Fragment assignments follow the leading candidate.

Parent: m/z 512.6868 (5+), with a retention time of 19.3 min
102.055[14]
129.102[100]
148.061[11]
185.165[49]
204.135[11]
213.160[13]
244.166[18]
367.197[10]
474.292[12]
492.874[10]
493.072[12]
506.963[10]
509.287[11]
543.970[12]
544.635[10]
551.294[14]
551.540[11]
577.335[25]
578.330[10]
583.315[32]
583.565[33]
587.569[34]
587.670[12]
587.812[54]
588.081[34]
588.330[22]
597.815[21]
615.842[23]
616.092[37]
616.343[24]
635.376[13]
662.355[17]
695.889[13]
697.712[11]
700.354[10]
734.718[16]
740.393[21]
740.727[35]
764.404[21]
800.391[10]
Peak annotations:
y2 +GK 204.135
y3 +Y 367.197
y5 +PL 577.335
y8²⁺ +KNK 474.292
y12²⁺ 695.889
y13³⁺ +K 506.963
y15³⁺ +LE 587.670
y19³⁺ 740.393
y21⁵⁺ +LK 492.874
b2 +VL 213.160
y1-H2O 129.102
a2 185.165
prec-NH3⁵⁺ 509.287
imm E 102.055
y21⁵⁺ iso1 493.072
y19³⁺ iso1 740.727
First choice: VLKEAEELEKNDTLKNKPLYGK [90%]
Formula: C114H191N29O37
Precursor mass error: +0.8 ppm
Matched intensity: 42%
Backbone bonds with an ion: 10 of 21
Protein match: Glutamyl-tRNA(Gln) amidotransferase subunit A (gatA, Q6LX43)
Position in protein: 29-50
Taxon: Methanococcus maripaludis

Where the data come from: Organisms in this study: Nitratidesulfovibrio vulgaris str. Hildenborough and Methanococcus maripaludis S2. The proteins were cleaved with trypsin. Precursors were fragmented using HCD; instrument: Orbitrap Exploris 480.